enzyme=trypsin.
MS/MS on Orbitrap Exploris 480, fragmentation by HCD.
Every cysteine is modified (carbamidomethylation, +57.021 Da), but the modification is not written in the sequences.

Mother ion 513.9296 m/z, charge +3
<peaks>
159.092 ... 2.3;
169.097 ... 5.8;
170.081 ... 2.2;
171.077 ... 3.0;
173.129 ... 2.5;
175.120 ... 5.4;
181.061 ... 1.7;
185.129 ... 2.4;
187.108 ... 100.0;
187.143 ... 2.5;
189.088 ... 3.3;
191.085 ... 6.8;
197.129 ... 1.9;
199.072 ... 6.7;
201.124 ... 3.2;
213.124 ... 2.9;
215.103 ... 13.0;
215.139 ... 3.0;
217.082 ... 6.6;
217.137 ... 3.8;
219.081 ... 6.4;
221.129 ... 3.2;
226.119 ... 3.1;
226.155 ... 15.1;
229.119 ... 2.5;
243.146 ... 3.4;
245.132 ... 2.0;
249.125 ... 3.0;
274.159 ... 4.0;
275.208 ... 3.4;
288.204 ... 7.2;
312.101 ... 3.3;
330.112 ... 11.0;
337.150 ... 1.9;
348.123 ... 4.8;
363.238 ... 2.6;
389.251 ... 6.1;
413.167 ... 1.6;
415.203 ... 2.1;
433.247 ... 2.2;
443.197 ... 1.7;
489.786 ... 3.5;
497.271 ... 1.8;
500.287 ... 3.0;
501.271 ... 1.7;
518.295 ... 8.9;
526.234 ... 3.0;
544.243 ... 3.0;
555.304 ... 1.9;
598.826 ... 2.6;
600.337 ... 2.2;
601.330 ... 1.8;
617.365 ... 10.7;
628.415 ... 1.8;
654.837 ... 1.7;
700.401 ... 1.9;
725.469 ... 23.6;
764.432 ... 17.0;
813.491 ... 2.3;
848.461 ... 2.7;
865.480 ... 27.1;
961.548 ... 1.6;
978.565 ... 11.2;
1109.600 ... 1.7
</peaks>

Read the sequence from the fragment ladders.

Precursor m/z = 513.9296, charge = 3+, neutral mass = 1538.767 Da.

y fragments, read from the C-terminus, starting with one water and one proton (19.018):
y2 275.208: +256.190 = a gap consistent with K + K
y3 389.251: +114.043 = N
y4 518.295: +129.044 = E
y5 617.365: +99.070 = V
y6 764.432: +147.067 = F
y7 865.480: +101.048 = T
y8 978.565: +113.085 = L/I
y9 1109.600: +131.035 = M
From the final y ion to the whole peptide (MH+): 430.17 = residues not identified by this step

Combined: <430.17>MLTFVEN<256.190>. These steps give only the mass of each gap. I and L are not distinguished.

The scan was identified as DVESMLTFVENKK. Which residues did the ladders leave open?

The gap of 430.17 is DVES, calculated 430.170.
The gap of 256.190 is KK, calculated 256.190.
Whole peptide: calculated 1538.765 Da, measured 1538.767.

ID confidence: 99%
Fragment ions:
a2: 187.108
int. LT-CO: 187.143
int. ES-CO: 189.088
int. SM-CO: 191.085
int. LT-H2O: 197.129
int. ES-H2O: 199.072
int. VE-CO: 201.124
b2: 215.103
int. LT: 215.139
int. ES: 217.082
int. ML-CO: 217.137
int. SM: 219.081
int. TF-CO: 221.129
int. VE: 229.119
int. NK: 243.146
int. ML: 245.132
int. TF: 249.125
y2: 275.208
int. ESM-H2O: 330.112
int. ESM: 348.123
y3: 389.251
b4-H2O: 413.167
y7++: 433.247
y8++: 489.786
y4-H2O: 500.287
y4-NH3: 501.271
y4: 518.295
y9++: 555.304
y10++: 598.826
y5-NH3: 600.337
y5: 617.365
y6: 764.432
y7-NH3: 848.461
y7: 865.480
y8: 978.565
y9: 1109.600